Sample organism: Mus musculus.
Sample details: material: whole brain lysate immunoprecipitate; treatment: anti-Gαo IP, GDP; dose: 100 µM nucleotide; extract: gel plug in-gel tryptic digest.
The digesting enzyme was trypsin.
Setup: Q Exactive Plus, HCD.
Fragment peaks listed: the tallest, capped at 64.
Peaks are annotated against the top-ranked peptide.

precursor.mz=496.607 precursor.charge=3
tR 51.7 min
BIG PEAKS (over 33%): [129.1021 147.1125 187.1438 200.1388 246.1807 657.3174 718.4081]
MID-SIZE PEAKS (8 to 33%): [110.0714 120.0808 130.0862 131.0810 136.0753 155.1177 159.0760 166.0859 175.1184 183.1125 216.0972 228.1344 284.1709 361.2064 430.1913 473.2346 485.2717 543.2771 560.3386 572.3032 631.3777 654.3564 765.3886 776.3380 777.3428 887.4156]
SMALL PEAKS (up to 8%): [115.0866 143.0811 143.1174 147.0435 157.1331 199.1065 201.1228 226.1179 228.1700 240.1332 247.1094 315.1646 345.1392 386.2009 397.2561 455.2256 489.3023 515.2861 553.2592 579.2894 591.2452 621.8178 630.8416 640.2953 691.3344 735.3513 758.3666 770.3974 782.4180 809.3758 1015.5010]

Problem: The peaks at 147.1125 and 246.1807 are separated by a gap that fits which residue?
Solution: For a gap of 99.0682, the match is valine (V), with residue mass 99.0684.

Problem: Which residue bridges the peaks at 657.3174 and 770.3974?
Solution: Between the peaks lies a gap of 113.0800, matching leucine or isoleucine (L/I), for which the residue mass is 113.0841.

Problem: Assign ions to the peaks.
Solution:
  129.10 y1-H2O
  130.09 y1-NH3
  147.11 y1
  200.14 a2
  228.13 b2
  228.17 y2-H2O
  246.18 y2
  315.16 AKD internal
  361.21 y3
  386.20 AAKD internal
  430.19 KEDG internal
  485.27 b4
  489.30 y4
  560.34 y5
  621.82 b12(2+)
  630.84 y12(2+)
  631.38 y6
  640.30 b6-NH3
  657.32 b6
  718.41 y7
  770.40 b7

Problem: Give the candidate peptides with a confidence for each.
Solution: NLKEDGISAAKDVK - 0.99

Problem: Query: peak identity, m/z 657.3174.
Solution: The ion observed at m/z 657.3174 is b6. It represents the first 6 residues (NLKEDG), charge 1+.

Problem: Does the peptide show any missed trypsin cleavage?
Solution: n = 2; after K3 and K11.